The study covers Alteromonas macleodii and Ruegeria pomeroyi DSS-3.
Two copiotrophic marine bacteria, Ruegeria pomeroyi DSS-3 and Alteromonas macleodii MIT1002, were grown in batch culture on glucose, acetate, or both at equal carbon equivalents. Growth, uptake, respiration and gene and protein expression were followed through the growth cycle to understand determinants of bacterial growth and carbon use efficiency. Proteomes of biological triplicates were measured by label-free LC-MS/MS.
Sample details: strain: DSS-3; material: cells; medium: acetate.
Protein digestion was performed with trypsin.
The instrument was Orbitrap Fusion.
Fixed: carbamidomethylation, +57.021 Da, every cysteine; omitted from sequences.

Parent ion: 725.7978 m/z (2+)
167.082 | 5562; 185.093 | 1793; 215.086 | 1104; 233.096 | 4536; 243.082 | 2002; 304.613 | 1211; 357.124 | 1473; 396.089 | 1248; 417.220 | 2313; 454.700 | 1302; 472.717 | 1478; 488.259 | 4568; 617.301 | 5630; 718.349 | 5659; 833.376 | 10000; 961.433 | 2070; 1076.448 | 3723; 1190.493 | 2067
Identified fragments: y3 +NQR (417.22), y4 +A (488.26), y5 +E (617.30), y6 +T (718.35), y7 +D (833.38), y8 +Q (961.43), y10 +ND (1190.49), b2-H2O (243.08), b3-H2O (357.12), a2 (233.10)
Top hit: EMNDQDTEANQR
ID confidence: 0.99
Mods: none; Monoisotopic mass: 1449.5790 Da; Error: +1.4 ppm; Share of listed intensity explained: 70%; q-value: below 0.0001; Protein's organism: Ruegeria pomeroyi; Measured neutral mass: 1449.581 Da